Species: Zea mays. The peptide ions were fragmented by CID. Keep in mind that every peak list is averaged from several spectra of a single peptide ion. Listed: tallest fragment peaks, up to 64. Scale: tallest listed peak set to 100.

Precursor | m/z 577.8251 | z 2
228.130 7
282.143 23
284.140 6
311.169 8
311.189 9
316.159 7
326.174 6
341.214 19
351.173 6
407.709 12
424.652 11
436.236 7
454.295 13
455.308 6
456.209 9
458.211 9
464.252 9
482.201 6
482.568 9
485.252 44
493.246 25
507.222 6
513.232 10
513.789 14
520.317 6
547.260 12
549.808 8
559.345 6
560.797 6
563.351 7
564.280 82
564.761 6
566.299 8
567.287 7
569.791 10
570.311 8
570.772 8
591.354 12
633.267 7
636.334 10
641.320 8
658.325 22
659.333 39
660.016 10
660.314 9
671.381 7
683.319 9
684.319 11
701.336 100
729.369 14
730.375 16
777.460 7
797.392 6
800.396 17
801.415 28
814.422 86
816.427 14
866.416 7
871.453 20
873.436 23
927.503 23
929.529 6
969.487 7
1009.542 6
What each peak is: 701.336: y_7, 814.422: y_8, 564.280: y_6, 493.246: y_5, 927.503: y_9, 341.214: b_4, 513.789: y_10++, 454.295: b_5, 591.354: b_6, 407.709: y_8++, 547.260: y_6-NH3, 684.319: y_7-NH3, 464.252: y_9++, 228.130: b_3, 563.351: a_6, 1009.542: y_10-NH3, 797.392: y_8-NH3, 351.173: y_7++
Ranked matches:
- GAVLLHAGFGGR [high, 99%]
PTMs: none
Explained intensity: 46%